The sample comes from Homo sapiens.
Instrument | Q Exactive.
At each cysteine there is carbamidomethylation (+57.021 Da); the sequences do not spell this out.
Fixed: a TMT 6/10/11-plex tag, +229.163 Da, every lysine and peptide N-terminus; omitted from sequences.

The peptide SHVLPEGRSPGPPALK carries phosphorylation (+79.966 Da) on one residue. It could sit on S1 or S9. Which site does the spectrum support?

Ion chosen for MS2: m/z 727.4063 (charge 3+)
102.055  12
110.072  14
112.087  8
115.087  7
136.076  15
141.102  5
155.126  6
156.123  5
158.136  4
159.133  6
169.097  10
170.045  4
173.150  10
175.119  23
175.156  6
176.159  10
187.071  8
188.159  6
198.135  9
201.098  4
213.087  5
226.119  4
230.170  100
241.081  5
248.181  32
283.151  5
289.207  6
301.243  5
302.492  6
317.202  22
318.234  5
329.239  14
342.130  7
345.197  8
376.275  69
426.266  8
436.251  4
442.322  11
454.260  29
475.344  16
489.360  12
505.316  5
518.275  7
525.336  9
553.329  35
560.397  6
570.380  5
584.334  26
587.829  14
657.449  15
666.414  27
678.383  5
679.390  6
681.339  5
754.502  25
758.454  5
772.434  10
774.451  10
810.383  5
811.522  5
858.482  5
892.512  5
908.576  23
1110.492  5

With the modification at S9, the peptide reads SHVLPEGRS[+79.9663]PGPPALK. Agreement with b2 at 454.260, b3 at 553.329 and b4 at 666.414 is found for S9 but not for S1.

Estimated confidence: 99%
Fragment assignments: 102.055 -> immonium E | 110.072 -> immonium H | 112.087 -> immonium R-NH3 | 141.102 -> PA-CO internal | 169.097 -> PA internal | 187.071 -> EG internal | 230.170 -> whole tag | 289.207 -> a1 | 317.202 -> b1 | 376.275 -> y1 | 426.266 -> a2 | 436.251 -> b2-H2O | 454.260 -> b2 | 489.360 -> y2 | 525.336 -> a3 | 553.329 -> b3 | 560.397 -> y3 | 587.829 -> b9-H3PO4(2+) | 657.449 -> y4 | 666.414 -> b4 | 754.502 -> y5 | 811.522 -> y6 | 892.512 -> b6 | 908.576 -> y7